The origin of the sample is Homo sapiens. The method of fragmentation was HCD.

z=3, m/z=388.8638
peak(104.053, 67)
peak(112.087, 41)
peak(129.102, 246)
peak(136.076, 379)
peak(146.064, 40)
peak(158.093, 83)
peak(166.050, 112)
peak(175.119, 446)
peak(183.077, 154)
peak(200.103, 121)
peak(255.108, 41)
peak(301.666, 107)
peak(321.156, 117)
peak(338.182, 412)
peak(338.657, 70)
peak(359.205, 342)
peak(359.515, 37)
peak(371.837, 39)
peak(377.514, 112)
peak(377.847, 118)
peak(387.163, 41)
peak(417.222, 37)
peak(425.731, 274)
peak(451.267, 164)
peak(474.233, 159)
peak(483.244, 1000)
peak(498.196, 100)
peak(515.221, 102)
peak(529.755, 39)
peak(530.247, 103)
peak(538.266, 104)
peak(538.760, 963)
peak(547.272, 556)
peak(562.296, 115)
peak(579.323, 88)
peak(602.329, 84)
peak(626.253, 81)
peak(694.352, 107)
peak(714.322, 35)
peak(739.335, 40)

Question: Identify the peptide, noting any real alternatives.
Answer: AQDRDQIYR, 0.99

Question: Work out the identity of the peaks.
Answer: 112.087 [immonium R-NH3] | 136.076 [immonium Y] | 158.093 [y1-NH3] | 175.119 [y1] | 183.077 [b2-NH3] | 200.103 [b2] | 321.156 [y2-NH3] | 338.182 [y2] | 387.163 [int. DRD] | 425.731 [y6 2+] | 451.267 [y3] | 483.244 [y7 2+] | 515.221 [int. QDRD] | 538.266 [y8-H2O 2+] | 538.760 [y8-NH3 2+] | 547.272 [y8 2+] | 562.296 [y4-NH3] | 579.323 [y4] | 694.352 [y5] | 714.322 [b6]

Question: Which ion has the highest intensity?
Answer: m/z 483.244 represents y7 2+, namely the last 7 residues (DRDQIYR), charge 2+.